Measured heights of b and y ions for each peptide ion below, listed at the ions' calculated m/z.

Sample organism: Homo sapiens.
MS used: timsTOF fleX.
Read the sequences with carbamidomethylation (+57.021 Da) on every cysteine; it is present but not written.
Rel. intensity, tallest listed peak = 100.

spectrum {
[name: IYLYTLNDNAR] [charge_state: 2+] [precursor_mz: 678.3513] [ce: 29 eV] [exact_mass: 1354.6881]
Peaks
1) Ion at 277.1547, int. 47 = b2
2) Ion at 360.1990, int. 30 = y3
3) Ion at 390.2387, int. 74 = b3
4) Ion at 475.2259, int. 31 = y4
5) Ion at 553.3021, int. 100 = b4
6) Ion at 589.2689, int. 64 = y5
7) Ion at 654.3497, int. 27 = b5
8) Ion at 702.3529, int. 54 = y6
9) Ion at 767.4338, int. 12 = b6
10) Ion at 803.4006, int. 39 = y7
11) Ion at 881.4767, int. 20 = b7
12) Ion at 966.4639, int. 60 = y8
13) Ion at 1079.5480, int. 48 = y9
14) Ion at 1181.5837, int. 11 = b10
15) Ion at 1242.6113, int. 26 = y10
}

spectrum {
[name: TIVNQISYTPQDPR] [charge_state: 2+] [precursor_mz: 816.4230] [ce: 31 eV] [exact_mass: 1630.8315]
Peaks
1) Ion at 272.1717, int. 46 = y2
2) Ion at 314.2074, int. 31 = b3
3) Ion at 387.1987, int. 40 = y3
4) Ion at 428.2504, int. 58 = b4
5) Ion at 556.3090, int. 38 = b5
6) Ion at 612.3100, int. 100 = y5
7) Ion at 669.3930, int. 36 = b6
8) Ion at 713.3577, int. 84 = y6
9) Ion at 756.4250, int. 30 = b7
10) Ion at 876.4210, int. 7 = y7
11) Ion at 919.4883, int. 31 = b8
12) Ion at 963.4531, int. 75 = y8
13) Ion at 1020.5360, int. 28 = b9
14) Ion at 1076.5371, int. 32 = y9
15) Ion at 1204.5957, int. 6 = y10
16) Ion at 1318.6385, int. 39 = y11
17) Ion at 1360.6743, int. 21 = b12
}

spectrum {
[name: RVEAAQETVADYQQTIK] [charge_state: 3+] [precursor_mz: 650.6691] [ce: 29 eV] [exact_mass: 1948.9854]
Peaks
1) Ion at 328.1797, int. 85 = b6^2+
2) Ion at 392.7010, int. 62 = b7^2+
3) Ion at 443.2249, int. 40 = b8^2+
4) Ion at 456.2565, int. 90 = b4
5) Ion at 483.7482, int. 74 = y8^2+
6) Ion at 489.3031, int. 100 = y4
7) Ion at 527.2936, int. 56 = b5
8) Ion at 528.2776, int. 33 = b10^2+
9) Ion at 533.2824, int. 60 = y9^2+
10) Ion at 583.8062, int. 49 = y10^2+
11) Ion at 617.3617, int. 94 = y5
12) Ion at 655.3522, int. 26 = b6
13) Ion at 731.3521, int. 22 = b13^2+
14) Ion at 780.4250, int. 27 = y6
15) Ion at 784.3948, int. 45 = b7
16) Ion at 845.9052, int. 68 = b15^2+
17) Ion at 885.4424, int. 24 = b8
18) Ion at 895.4520, int. 36 = y7
19) Ion at 897.4494, int. 37 = y16^2+
20) Ion at 966.4891, int. 47 = y8
21) Ion at 984.5109, int. 25 = b9
22) Ion at 1055.5480, int. 20 = b10
23) Ion at 1065.5575, int. 37 = y9
24) Ion at 1166.6052, int. 56 = y10
}

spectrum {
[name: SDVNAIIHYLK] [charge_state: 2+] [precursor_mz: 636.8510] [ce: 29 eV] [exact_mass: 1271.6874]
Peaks
1) Ion at 302.1347, int. 100 = b3
2) Ion at 423.2602, int. 64 = y3
3) Ion at 487.2147, int. 73 = b5
4) Ion at 560.3191, int. 98 = y4
5) Ion at 600.2988, int. 60 = b6
6) Ion at 673.4032, int. 35 = y5
7) Ion at 713.3828, int. 45 = b7
8) Ion at 786.4872, int. 75 = y6
9) Ion at 850.4418, int. 92 = b8
10) Ion at 857.5244, int. 99 = y7
11) Ion at 971.5673, int. 49 = y8
12) Ion at 1013.5051, int. 57 = b9
13) Ion at 1070.6357, int. 13 = y9
14) Ion at 1126.5891, int. 40 = b10
}